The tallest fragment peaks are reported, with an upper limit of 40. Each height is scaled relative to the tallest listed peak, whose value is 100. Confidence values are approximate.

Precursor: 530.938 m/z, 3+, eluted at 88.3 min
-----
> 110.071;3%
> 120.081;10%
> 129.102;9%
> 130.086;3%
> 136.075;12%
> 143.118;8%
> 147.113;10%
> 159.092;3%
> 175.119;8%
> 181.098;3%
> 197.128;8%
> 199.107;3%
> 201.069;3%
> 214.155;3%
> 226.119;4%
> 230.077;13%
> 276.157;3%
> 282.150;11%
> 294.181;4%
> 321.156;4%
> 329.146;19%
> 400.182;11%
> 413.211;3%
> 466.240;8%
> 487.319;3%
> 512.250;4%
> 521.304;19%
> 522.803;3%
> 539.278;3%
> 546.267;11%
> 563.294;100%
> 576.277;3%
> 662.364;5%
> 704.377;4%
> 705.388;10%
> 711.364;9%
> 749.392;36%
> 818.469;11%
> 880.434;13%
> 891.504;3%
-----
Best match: NDVAPTLMSVPQYR (prob. 99%)
PTMs: none; Elemental formula: C69H111N19O22S; Calculated mass: 1589.7872 Da; Intensity explained: 69%; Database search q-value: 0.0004; Source protein: Cadherin-1 (Cdh1, P09803); Position in protein: 787-800; Neutral mass: 1589.792 Da; Order not fixed by the main ion series: N1-D2, P5-L7, Q12-Y13
Peak annotations: 563.294 -> y4, 749.392 -> y6, 329.146 -> b3, 880.434 -> y7, 230.077 -> b2, 136.075 -> Y immonium, 546.267 -> y4-NH3, 282.150 -> y4²⁺, 400.182 -> b4, 711.364 -> b7, 197.128 -> internal-VP, 175.119 -> y1, 466.240 -> y3, 662.364 -> y5, 226.119 -> internal-PQ, 321.156 -> y2-NH3, 181.098 -> internal-PT-H2O, 199.107 -> internal-PT, 539.278 -> y9-NH3²⁺

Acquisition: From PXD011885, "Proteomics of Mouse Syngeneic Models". The specimen is from Mus musculus. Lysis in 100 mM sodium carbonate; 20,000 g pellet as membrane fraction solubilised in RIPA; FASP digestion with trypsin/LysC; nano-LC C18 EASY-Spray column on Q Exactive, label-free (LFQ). Experimental condition: strain: 4T1; tumor type: breast cancer; extract: membrane-enriched fraction. Protease: trypsin. The peptide ions were fragmented by HCD; the mass spectrometer was Q Exactive.